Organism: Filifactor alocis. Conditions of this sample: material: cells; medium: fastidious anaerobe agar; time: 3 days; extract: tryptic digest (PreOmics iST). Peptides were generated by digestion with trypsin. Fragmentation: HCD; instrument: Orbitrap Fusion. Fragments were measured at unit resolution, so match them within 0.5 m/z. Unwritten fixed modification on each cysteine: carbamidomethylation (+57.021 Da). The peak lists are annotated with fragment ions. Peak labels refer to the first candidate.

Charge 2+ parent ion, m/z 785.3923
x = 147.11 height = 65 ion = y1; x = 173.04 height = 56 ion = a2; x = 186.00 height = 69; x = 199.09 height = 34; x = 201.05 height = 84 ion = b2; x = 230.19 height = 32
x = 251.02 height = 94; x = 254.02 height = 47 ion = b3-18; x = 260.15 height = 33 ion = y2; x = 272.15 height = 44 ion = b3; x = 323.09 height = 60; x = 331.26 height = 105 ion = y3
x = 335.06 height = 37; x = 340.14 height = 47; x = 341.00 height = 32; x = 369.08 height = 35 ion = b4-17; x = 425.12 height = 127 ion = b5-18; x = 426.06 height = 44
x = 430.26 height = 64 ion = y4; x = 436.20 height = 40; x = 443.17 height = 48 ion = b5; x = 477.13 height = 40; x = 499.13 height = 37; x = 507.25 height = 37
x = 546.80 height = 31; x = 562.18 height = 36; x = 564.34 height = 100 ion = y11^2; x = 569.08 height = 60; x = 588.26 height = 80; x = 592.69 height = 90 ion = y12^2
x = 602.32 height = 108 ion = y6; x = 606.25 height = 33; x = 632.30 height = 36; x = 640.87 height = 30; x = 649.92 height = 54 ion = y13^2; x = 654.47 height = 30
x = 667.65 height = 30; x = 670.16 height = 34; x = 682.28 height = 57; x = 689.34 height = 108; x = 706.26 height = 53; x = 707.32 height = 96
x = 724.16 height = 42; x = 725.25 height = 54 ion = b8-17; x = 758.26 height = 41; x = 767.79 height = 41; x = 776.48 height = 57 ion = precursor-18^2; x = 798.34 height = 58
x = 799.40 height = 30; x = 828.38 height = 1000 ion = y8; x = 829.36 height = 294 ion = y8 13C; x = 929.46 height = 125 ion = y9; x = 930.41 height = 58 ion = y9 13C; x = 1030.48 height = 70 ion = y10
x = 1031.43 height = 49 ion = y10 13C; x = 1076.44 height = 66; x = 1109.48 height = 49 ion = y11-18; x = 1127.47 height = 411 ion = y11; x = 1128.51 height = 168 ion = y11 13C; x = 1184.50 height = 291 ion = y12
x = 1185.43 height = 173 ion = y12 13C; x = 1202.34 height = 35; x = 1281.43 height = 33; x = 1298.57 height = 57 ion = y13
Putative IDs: {"EAANGPTTPEGDVALK": 0.99}
Mods: none; Formula: C66H108N18O26; Theoretical neutral mass: 1568.7682 Da; Mass error: +1.2 ppm; Matched intensity: 70%; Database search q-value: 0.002; Source protein: Glutamate dehydrogenase (gluD, D6GU59); Species: Filifactor alocis; Observed mass: 1568.770 Da; Peptide ends: one end was not made by the enzyme; Stretches of unproven order: E1-A2, P9-E10, G11-D12